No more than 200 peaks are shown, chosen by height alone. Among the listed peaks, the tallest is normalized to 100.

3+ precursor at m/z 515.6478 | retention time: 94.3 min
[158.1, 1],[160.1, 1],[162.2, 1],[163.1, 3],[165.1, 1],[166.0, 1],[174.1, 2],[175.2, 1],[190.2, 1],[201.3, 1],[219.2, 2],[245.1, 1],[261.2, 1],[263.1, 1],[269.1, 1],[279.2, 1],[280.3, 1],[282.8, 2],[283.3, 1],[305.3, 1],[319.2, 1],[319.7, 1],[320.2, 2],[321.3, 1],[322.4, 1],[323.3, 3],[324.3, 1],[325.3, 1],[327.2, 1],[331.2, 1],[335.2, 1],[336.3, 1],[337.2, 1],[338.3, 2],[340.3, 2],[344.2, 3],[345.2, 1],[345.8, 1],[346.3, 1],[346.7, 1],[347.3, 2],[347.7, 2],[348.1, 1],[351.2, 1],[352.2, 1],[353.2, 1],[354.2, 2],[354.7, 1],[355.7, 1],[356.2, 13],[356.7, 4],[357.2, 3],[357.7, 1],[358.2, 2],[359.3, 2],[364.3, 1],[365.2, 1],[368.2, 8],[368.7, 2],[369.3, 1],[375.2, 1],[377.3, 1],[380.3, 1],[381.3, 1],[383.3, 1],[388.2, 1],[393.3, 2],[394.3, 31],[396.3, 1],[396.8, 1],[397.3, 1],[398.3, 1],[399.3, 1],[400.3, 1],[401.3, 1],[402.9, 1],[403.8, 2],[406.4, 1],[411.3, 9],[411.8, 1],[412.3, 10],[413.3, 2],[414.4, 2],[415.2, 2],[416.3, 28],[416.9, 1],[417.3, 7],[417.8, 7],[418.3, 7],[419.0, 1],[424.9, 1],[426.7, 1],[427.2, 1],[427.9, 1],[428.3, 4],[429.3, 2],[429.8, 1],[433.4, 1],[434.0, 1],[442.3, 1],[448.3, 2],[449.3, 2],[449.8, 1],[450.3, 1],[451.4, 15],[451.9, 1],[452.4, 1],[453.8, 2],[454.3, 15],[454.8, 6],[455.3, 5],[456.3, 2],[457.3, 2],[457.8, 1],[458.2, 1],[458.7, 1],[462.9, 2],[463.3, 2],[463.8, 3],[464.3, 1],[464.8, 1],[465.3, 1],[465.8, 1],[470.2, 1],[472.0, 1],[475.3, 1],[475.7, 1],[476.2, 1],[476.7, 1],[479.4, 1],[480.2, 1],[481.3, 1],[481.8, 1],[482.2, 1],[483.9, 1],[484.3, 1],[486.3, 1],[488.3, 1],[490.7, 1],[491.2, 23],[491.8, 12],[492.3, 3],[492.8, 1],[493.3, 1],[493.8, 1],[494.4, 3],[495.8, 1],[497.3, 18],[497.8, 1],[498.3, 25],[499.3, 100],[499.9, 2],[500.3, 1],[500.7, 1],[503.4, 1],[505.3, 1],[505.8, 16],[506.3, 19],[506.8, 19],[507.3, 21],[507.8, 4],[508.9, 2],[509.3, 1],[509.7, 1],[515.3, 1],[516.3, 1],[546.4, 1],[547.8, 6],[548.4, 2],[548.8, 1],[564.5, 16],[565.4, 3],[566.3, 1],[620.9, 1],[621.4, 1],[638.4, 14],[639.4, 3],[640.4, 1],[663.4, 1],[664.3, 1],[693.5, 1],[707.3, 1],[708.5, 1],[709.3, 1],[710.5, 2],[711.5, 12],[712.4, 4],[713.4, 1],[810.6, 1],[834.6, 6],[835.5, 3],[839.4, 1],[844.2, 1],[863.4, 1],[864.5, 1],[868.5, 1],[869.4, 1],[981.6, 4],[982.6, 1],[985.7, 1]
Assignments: 451.4 [y1], 564.5 [y2], 282.8 [y2++], 711.5 [y3], 356.2 [y3++], 454.3 [y5++], 638.4 [b3], 368.2 [b4++], 834.6 [b5], 417.8 [b5++], 981.6 [b6], 491.2 [b6++], 547.8 [b7++], 565.4 [y2 M+1], 639.4 [b3 M+1], 712.4 [y3 M+1], 835.5 [b5 M+1], 982.6 [b6 M+1]
Peptide matches: {"(itraq8)-IGYPVM(ox)IK(itraq8)": 0.90}

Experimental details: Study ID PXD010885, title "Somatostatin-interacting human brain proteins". Organism(s): Homo sapiens. Affinity capture interactome study identifying human brain proteins that bind somatostatin. Biotinylated SST28, SST14 and a truncated control peptide (SST14Δ7–10) were used as baits on streptavidin beads with frontal lobe extracts from three non-dementia brains; eluates were iTRAQ 8-plex labelled and pooled for relative quantitation. The sample: material: brain frontal lobe extract; clinical group: non-dementia postmortem; extract: streptavidin affinity capture eluate with biotinylated somatostatin peptide baits; mixed baits: SST28, SST14, SST14Δ7–10 control. Cleavage enzyme: trypsin. Fragment spectra were generated by CID and measured on Orbitrap Fusion ETD. The fragment scans are low resolution (about ±0.5 m/z).